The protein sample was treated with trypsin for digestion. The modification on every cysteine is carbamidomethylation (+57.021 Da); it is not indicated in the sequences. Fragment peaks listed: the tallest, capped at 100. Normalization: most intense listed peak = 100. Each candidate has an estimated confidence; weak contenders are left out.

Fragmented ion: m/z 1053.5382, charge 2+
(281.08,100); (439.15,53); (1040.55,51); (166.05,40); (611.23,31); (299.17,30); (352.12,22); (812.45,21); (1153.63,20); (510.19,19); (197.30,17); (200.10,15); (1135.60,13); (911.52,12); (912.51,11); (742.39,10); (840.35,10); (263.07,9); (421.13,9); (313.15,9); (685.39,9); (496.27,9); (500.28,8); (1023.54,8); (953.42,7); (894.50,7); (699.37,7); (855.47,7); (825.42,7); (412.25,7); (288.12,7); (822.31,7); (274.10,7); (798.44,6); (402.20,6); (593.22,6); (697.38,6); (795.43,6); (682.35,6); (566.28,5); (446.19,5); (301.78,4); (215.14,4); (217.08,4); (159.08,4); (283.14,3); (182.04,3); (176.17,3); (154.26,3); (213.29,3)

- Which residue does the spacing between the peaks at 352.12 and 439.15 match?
  The peaks are 87.03 apart, matching serine (S) with residue mass 87.03.

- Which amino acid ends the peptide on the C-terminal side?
  M = methionine.

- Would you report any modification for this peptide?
  Yes, oxidation on M21.

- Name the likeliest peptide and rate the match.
  #1 QAVITGELVEIITGATASADM[+15.9949] [very strong, 99%]

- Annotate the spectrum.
  int TG (159.08) | y1+ (166.05) | b2+ (200.10) | y2-CH4SO+ (217.08) | y2-H2O+ (263.07) | int SAD (274.10) | y2+ (281.08) | y3-CH4SO+ (288.12) | b3+ (299.17) | y3+ (352.12) | b4+ (412.25) | y4-H2O+ (421.13) | y4+ (439.15) | y5-CH4SO+ (446.19) | b5-NH3+ (496.27) | y5+ (510.19) | y6-H2O+ (593.22) | y6+ (611.23) | b7+ (699.37) | b8-NH3+ (795.43) | b8+ (812.45) | y9+ (840.35) | b9-NH3+ (894.50) | b9+ (911.52) | y10+ (953.42) | b10-NH3+ (1023.54) | b10+ (1040.55)

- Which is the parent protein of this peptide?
  ATP synthase subunit gamma (SMACR_04615, A0A8S9A2K9), residues 279 to 299.

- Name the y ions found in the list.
  y1, y2, y3, y4, y5, y6, y9 and y10.

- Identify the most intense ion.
  The ion y2+ accounts for m/z 281.08: the last 2 residues (DM), charge 1+.